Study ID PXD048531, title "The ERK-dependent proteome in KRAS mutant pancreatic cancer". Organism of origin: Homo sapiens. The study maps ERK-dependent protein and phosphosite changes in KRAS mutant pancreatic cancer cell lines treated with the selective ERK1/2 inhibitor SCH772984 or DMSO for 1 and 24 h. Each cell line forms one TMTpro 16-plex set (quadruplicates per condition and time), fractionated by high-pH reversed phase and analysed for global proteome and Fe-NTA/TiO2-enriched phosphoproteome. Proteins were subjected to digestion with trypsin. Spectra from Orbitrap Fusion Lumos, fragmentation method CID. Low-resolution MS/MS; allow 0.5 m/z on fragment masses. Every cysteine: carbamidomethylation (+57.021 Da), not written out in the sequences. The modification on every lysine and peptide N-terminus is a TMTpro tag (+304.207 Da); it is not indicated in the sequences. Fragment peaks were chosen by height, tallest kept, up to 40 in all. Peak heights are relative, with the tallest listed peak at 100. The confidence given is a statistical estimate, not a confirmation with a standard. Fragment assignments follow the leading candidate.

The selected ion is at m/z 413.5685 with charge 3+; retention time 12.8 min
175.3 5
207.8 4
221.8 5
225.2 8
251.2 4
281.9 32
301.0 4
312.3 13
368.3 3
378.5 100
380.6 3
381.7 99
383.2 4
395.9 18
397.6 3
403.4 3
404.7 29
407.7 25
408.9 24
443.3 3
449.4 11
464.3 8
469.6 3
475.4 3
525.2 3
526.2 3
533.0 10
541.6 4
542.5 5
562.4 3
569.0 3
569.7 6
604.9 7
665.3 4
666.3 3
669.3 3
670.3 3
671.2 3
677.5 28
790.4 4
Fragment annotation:
175.3: y1
312.3: y2
449.4: y3
225.2: y3²⁺
281.9: y4²⁺
475.4: b2
395.9: b5²⁺
464.3: b6²⁺
533.0: b7²⁺
677.5: y5 or b4
407.7: parent-H2O³⁺
Proposed peptide: GLSDIHHR 80% or something else 20%